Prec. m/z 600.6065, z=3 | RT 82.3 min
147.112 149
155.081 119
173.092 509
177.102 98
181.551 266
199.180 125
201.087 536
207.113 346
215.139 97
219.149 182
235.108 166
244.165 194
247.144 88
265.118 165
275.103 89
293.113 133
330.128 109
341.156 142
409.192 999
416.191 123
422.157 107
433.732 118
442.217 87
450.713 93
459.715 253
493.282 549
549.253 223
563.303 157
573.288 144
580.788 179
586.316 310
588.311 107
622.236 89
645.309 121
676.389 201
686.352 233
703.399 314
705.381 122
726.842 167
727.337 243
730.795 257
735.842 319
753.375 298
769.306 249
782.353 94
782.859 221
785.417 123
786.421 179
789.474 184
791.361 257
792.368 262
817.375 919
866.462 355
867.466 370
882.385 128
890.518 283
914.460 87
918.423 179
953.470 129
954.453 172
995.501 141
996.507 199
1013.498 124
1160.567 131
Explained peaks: y1 (147.11), a2 (173.09), b2 (201.09), internal LT (215.14), y2 (244.17), internal EY-CO (265.12), internal EY-H2O (275.10), internal EY (293.11), b3 (330.13), y7++ (409.19), internal EEY (422.16), y8-H2O++ (450.71), y8++ (459.72), y5 (573.29), y10-H2O++ (580.79), b5 (622.24), y11-H2O++ (645.31), y12-H2O++ (726.84), y12-NH3++ (727.34), y12++ (735.84), y7-CH4SO (753.38), b6 (769.31), y13-H2O++ (791.36), y7 (817.38), b7 (882.39), y8 (918.42), y9-H2O (1013.50), y10-H2O (1160.57)
Best candidate: AEEYEFLTPM(+15.99)EEAPK [99%]
Modified residues: oxidation on M10
Chemical formula: C80H118N16O29S
Theoretical neutral mass: 1798.7971 Da
Intensity explained: 49%
Bond coverage: 9 of 14
From protein: Rho GDP-dissociation inhibitor 1 (Arhgdia, Q99PT1)
Location: 153-167
Taxon: Mus musculus

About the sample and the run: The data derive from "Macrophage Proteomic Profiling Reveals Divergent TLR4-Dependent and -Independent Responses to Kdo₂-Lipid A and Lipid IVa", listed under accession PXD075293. Species sampled: Mus musculus. Conditions of this sample: strain: immortalized bone-marrow-derived macrophages (iBMDM); material: cells; genotype: wild type; treatment: Pam3CSK4 priming then transfected Kdo2-lipid A (double stimulation); time: 6 h priming then 24 h transfection. Cleavage enzyme: trypsin. Recorded with HCD fragmentation (instrument: LTQ Orbitrap Elite).